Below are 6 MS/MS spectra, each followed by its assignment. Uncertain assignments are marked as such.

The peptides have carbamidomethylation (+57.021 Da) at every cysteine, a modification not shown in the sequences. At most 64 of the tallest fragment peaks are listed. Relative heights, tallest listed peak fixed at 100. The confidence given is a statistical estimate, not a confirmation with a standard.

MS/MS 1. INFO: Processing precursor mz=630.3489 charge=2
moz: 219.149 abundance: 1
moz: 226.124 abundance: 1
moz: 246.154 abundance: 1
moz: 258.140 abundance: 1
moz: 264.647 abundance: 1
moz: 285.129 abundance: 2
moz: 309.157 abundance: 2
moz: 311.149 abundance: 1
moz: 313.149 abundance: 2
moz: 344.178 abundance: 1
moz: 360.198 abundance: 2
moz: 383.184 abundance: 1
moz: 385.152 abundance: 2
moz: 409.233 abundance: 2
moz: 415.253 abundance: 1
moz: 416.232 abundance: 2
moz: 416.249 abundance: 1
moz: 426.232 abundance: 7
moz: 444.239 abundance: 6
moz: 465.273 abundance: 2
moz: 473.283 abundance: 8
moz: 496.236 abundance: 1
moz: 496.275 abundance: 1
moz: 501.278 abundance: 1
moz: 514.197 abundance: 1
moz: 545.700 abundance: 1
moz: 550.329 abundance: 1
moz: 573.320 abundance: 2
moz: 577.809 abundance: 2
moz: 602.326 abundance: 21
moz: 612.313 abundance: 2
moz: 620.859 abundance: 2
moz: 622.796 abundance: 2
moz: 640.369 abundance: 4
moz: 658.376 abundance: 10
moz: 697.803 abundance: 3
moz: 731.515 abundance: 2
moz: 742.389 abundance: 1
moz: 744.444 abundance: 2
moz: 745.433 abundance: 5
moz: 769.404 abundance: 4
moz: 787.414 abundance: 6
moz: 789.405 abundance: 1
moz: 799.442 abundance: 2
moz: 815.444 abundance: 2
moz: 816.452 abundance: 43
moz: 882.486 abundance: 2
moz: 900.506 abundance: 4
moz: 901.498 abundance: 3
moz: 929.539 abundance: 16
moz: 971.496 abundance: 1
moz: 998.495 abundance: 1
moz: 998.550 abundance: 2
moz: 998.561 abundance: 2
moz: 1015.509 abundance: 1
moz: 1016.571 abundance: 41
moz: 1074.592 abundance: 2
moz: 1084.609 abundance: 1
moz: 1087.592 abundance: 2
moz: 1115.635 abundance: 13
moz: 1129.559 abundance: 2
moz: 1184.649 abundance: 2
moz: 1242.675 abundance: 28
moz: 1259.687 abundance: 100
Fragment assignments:
- prec, 1259.687
- y6, 816.452
- y5, 602.326
- b5, 658.376
- y4, 473.283
- b4-H2O, 426.232
- b6, 787.414
- b4, 444.239
- b6-H2O, 769.404
ID: VGMRK(hib)EAVQR
How sure: 0.25
Lower-ranked matches: none

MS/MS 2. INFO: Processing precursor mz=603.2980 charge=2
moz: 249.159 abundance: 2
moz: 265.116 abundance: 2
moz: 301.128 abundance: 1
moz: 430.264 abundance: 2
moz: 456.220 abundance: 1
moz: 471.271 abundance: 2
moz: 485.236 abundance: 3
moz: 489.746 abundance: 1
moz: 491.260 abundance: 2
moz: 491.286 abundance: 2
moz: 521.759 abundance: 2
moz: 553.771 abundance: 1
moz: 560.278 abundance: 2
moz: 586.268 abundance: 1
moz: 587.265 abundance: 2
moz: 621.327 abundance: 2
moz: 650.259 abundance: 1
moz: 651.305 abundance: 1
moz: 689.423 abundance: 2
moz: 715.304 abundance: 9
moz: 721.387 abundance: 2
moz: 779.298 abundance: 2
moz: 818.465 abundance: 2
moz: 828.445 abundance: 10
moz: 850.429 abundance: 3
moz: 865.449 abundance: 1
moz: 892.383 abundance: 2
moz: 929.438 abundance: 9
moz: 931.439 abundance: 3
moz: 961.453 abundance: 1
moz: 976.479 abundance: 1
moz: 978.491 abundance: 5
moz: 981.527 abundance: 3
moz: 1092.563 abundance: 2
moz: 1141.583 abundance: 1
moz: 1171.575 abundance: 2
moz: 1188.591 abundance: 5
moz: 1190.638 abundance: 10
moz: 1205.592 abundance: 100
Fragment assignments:
- prec, 1205.592
- y6, 929.438
- y5, 715.304
- a2, 249.159
- b3, 491.286
- b5, 721.387
- y7^2, 521.759
- y4, 586.268
- y6-H2O^2, 456.220
- y5-CH4SO, 651.305
ID: YIK(hib)ETYM(ox)R
How sure: 0.40
Lower-ranked matches: none

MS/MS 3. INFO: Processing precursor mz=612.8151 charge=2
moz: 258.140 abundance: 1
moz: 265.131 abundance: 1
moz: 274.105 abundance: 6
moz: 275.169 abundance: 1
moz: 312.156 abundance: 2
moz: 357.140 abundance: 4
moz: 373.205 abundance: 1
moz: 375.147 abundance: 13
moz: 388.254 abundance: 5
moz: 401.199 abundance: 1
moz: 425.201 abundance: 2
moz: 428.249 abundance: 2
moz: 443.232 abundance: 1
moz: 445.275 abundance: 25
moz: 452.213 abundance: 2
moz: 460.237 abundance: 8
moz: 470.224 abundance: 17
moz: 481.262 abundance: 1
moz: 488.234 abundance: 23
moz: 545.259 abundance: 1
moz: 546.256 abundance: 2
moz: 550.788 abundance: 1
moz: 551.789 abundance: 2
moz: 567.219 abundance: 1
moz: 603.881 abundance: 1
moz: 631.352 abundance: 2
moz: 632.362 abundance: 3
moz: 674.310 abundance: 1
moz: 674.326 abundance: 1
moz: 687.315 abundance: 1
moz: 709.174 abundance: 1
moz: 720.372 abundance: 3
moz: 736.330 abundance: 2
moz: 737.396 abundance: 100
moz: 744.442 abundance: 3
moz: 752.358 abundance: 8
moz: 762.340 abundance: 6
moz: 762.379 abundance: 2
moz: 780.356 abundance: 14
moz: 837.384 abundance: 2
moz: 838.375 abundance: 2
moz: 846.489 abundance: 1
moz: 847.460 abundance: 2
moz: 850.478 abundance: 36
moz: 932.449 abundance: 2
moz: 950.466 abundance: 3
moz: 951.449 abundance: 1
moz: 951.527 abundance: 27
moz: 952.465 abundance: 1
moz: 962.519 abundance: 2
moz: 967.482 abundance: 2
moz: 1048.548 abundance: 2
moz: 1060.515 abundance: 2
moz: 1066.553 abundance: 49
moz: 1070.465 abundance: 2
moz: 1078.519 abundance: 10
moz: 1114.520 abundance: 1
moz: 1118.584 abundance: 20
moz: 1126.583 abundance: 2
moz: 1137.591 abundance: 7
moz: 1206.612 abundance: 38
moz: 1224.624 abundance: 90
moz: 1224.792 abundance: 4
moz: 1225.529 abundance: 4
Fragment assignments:
- y5, 737.396
- prec, 1224.624
- y8, 1066.553
- y6, 850.478
- y7, 951.527
- b5, 488.234
- b5-H2O, 470.224
- b4, 375.147
- b9, 1078.519
- a5, 460.237
- y9, 1137.591
- b3, 274.105
- y3, 388.254
- b4-H2O, 357.140
- b8, 950.466
- y5-NH3, 720.372
- y8-H2O, 1048.548
- b8-H2O, 932.449
- b7, 837.384
- b9-H2O, 1060.515
- b6, 674.310
- y2, 275.169
- int. ADTL, 401.199
ID: SADTLWYIQK
How sure: 0.75
Lower-ranked matches: none

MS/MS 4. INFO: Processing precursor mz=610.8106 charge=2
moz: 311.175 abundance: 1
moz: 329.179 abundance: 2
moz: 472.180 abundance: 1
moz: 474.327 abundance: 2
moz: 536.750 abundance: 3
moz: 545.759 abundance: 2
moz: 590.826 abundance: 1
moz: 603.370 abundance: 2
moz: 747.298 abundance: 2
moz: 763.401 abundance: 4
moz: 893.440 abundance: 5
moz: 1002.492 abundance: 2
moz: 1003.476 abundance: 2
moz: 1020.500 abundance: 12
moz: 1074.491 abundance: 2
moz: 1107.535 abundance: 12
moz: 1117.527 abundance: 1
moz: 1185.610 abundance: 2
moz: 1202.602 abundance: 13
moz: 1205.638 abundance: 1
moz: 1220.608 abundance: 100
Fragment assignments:
- y8, 1107.535
- y7, 1020.500
- y5, 763.401
- y7-H2O, 1002.492
- y3, 474.327
- y8-NH3^2, 545.759
- y7-NH3, 1003.476
- b6, 747.298
- y4, 603.370
- b3, 329.179
- b3-H2O, 311.175
ID: LSQECEK(hib)LK
How sure: 0.90
Lower-ranked matches: none
Mods: hydroxyisobutyrylation on K7 | Monoisotopic mass: 1219.6118 Da | Backbone bonds with an ion: 6 of 8 | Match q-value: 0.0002 | From protein: Heat shock 70 kDa protein 4 (Hspa4, Q61316) | Residues the ladder does not order: K7-K9

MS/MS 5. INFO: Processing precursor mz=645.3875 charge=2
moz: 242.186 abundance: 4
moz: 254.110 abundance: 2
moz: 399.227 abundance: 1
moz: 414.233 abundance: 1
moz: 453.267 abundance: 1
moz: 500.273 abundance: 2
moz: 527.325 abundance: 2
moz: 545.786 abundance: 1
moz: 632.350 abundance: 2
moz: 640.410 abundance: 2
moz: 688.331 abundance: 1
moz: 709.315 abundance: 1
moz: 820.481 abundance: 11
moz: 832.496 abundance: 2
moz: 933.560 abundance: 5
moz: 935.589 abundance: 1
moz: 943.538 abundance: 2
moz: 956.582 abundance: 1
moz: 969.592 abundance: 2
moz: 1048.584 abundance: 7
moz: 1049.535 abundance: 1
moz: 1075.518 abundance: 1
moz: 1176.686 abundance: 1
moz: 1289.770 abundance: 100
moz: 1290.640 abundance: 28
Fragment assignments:
- prec, 1289.770
- y7, 820.481
- y9, 1048.584
- y8, 933.560
- b2, 242.186
- y5-H2O, 632.350
- b5, 527.325
- b6, 640.410
- b4-NH3, 453.267
- y10, 1176.686
ID: LKDLGITK(hib)TSK
How sure: 0.75
Lower-ranked matches: LKDLGITKTSK(hib) (confidence 0.10)
From protein: Xaa-Pro aminopeptidase 3 (Xpnpep3, B7ZMP1)

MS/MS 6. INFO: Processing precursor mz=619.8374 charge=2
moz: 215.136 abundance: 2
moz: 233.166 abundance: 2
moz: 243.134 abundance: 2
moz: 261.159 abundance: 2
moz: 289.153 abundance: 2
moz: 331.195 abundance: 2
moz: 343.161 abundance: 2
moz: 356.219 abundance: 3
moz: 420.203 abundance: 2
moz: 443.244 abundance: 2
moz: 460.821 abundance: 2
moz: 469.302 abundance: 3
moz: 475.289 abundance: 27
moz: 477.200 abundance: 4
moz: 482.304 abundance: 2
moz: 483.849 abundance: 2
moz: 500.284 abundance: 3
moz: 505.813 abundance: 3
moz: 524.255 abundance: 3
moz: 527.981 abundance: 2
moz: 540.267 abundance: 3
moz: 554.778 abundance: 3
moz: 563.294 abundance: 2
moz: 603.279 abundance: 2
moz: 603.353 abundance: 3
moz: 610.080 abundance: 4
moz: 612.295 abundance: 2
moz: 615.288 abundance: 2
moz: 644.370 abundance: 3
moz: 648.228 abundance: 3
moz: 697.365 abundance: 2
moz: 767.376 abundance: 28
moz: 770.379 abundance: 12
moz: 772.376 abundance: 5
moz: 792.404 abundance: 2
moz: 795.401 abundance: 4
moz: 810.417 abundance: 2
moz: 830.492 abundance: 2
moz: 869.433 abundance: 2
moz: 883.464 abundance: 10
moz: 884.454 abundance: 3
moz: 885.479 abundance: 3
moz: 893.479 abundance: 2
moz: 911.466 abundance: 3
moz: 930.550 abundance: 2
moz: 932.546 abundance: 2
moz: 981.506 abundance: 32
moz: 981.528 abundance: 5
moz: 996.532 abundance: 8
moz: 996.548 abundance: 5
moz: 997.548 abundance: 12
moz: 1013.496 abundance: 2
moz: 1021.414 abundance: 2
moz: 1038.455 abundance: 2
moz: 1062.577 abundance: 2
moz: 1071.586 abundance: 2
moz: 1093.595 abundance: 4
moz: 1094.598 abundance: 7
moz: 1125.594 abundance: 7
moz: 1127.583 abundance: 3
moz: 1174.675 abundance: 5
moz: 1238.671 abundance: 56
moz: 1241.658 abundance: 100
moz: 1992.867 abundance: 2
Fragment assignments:
- prec, 1238.671
- y5, 770.379
- y6, 883.464
- y8, 1125.594
- y7, 996.548
- b3, 356.219
- b4, 469.302
- y8-NH3^2, 554.778
- a2, 215.136
- y8^2, 563.294
- b2, 243.134
- y7-CH4SO, 932.546
ID: IELIK(hib)M(ox)FDK
How sure: 0.20
Lower-ranked matches: IELIKM(ox)FDK(hib) (confidence 0.20)

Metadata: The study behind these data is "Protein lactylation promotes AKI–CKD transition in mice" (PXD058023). Origin (species): Mus musculus. The study asks whether protein lactylation drives the transition from acute kidney injury to chronic kidney disease in mice. Severe and moderate ischemic AKI models (35 or 25 min bilateral renal ischemia) were compared, and the lactylome of kidney tissue was profiled over time after injury. Enzyme: trypsin. The measurements were made on timsTOF Pro. Processing: isotope clusters collapsed and converted to charge 1; other peaks left as measured.